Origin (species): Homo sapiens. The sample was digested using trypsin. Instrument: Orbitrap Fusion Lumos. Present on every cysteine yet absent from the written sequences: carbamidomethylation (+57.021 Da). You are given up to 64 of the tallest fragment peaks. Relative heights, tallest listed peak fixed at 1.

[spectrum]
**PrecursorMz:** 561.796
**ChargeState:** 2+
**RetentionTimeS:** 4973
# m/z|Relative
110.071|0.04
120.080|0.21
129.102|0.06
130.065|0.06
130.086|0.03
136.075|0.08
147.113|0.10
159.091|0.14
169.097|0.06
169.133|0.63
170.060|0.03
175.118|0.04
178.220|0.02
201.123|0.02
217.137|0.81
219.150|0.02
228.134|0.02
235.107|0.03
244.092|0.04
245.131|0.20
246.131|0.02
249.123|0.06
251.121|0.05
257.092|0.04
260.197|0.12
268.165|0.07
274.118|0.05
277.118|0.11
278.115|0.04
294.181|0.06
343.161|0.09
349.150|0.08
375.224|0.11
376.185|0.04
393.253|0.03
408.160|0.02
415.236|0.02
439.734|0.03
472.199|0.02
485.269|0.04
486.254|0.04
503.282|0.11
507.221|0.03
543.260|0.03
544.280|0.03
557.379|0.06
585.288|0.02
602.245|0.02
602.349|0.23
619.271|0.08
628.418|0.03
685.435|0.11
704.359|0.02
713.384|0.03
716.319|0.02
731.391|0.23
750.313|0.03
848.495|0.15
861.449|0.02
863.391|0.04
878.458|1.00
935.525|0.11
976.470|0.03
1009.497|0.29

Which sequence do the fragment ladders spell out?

For the precursor at m/z 561.796 in charge state 2+, the neutral mass is 1121.577 Da.

The y series goes from the C-terminus, and its starting value is water plus a proton (19.018):
y1 147.113: +128.095 = K
y2 260.197: +113.084 = L/I
y3 375.224: +115.027 = D
y4 503.282: +128.058 = Q
y5 602.349: +99.067 = V
y6 731.391: +129.042 = E
y7 878.458: +147.067 = F
y8 1009.497: +131.039 = M
Spacing between the final y ion and MH+: 113.09 = L/I

b-ion series, N-terminus onward, starting at 1.007 (a proton):
b2 245.131: +244.124 = tentatively F + P, or L/I + M, order unknown
b(n) 863.391: +618.260 = a gap of unknown composition
b(n) 976.470: +113.079 = L/I
Beyond the last b ion, up to the whole peptide (MH+, less water): 128.10 = K

So the match is IMFEVQDLK, and its mass works out to 1121.579 Da. Caveat: nothing in these steps tells L from I.

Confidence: 99%
Assignments:
immonium F 120.080
y1-H2O 129.102
y1-NH3 130.086
y1 147.113
a2 217.137
internal VQ 228.134
internal QD 244.092
b2 245.131
internal FE-CO 249.123
y2 260.197
internal FE 277.118
internal VQD 343.161
y3 375.224
internal FEV 376.185
internal MFE 408.160
y7^2+ 439.734
y4-H2O 485.269
y4-NH3 486.254
y4 503.282
y5 602.349
y6-H2O 713.384
y6 731.391
b7 863.391
y7 878.458
b8 976.470
y8 1009.497